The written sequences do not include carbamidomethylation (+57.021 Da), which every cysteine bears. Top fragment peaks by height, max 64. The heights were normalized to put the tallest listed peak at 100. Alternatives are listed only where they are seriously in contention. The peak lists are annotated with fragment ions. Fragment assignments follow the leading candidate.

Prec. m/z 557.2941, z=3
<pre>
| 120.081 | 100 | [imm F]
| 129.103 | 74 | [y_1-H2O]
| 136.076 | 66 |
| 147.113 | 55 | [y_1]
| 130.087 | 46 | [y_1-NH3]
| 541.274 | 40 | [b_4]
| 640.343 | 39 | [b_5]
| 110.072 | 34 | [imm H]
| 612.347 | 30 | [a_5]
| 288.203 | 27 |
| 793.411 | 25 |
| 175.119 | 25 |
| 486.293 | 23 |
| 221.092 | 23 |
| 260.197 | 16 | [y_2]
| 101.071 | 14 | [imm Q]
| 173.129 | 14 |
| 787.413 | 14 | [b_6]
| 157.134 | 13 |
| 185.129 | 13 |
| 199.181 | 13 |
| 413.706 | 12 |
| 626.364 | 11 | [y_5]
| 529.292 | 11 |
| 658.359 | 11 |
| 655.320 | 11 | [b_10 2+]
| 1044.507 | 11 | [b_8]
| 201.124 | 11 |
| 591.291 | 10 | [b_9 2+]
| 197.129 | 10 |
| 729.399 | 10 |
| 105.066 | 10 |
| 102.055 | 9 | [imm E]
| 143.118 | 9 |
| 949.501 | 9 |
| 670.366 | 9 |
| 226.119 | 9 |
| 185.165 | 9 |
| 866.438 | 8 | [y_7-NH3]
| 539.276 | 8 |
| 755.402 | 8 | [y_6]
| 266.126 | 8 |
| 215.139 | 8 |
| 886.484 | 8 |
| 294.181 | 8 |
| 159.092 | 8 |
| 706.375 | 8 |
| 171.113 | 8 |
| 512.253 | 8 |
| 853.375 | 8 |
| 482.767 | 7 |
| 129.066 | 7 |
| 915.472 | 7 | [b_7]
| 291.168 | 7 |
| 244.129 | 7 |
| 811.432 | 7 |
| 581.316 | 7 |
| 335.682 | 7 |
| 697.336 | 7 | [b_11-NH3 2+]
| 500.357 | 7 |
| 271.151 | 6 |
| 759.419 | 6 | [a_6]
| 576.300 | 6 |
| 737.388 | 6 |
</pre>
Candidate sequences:
1) (fo)-LRENVFQEHQTLK (confidence 65%)
Measured neutral mass: 1668.860 Da

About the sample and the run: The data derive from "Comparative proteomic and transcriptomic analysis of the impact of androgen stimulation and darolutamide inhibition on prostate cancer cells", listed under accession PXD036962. The sample was sourced from Homo sapiens. Sample conditions: strain: VCaP; material: prostate cancer cell line. The digest was prepared with trypsin. Instrument: Q Exactive Plus; fragmentation: HCD.